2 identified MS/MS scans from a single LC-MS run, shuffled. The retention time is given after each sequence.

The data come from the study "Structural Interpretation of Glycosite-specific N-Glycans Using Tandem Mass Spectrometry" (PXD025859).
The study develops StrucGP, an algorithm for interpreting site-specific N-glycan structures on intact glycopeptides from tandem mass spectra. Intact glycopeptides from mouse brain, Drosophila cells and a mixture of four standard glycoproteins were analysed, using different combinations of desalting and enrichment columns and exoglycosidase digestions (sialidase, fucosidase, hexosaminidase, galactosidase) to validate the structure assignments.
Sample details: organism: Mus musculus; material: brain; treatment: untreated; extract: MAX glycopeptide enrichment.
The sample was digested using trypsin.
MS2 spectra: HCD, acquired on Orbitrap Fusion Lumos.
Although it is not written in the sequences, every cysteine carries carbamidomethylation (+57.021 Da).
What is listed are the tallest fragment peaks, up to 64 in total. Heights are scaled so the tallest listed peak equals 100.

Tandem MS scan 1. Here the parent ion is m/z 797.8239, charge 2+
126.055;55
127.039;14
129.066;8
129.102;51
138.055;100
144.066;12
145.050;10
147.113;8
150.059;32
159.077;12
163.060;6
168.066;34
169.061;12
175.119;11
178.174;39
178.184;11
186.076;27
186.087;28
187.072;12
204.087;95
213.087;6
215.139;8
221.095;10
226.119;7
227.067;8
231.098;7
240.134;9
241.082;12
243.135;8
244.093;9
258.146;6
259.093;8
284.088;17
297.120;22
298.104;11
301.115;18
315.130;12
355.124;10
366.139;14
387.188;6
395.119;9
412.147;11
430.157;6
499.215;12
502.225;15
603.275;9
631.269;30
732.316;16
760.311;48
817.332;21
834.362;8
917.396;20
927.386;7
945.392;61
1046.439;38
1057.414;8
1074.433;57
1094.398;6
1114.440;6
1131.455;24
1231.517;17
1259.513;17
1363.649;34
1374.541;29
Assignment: SREEEEGQEGQDAM
Estimated confidence: 99%
Peaks accounted for: 945.392 is b8; 1074.433 is b9; 760.311 is b6; 1046.439 is a9; 150.059 is y1; 631.269 is b5; 1374.541 is b12; 1131.455 is b10; 297.120 is internal EGQ-H2O; 817.332 is b7; 917.396 is a8; 301.115 is internal GQD; 1231.517 is a11; 1259.513 is b11; 732.316 is a6; 502.225 is b4; 315.130 is internal EGQ; 221.095 is y2; 603.275 is a5; 1057.414 is b9-NH3; 927.386 is b8-H2O; 430.157 is internal EGQD
tR = 31.1 min

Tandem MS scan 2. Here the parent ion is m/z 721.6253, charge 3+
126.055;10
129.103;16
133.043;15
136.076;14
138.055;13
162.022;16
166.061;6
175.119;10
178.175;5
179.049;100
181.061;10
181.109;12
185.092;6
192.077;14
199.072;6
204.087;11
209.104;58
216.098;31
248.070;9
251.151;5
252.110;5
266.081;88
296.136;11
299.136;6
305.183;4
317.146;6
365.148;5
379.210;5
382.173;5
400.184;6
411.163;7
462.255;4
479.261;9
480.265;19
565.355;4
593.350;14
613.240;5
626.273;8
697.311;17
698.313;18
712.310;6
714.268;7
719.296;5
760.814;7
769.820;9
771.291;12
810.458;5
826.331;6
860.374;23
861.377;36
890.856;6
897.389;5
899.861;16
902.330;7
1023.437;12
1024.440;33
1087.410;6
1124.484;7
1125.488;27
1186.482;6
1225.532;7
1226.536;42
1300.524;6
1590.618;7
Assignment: AHSDSSEGMGQVNHTMEVSC
Estimated confidence: 99%
Peaks accounted for: 179.049 is y1; 266.081 is y2; 209.104 is b2; 899.861 is b17++; 133.043 is imm C(cam); 771.291 is b8; 181.109 is a2; 296.136 is b3; 248.070 is y2-H2O; 769.820 is b15++; 760.814 is b15-H2O++; 411.163 is b4; 714.268 is b7; 902.330 is b9; 1087.410 is b11; 826.331 is b16-H2O++; 1186.482 is b12; 1300.524 is b13; 890.856 is b17-H2O++; 719.296 is b14++; 252.110 is internal NH; 365.148 is y3
tR = 42.9 min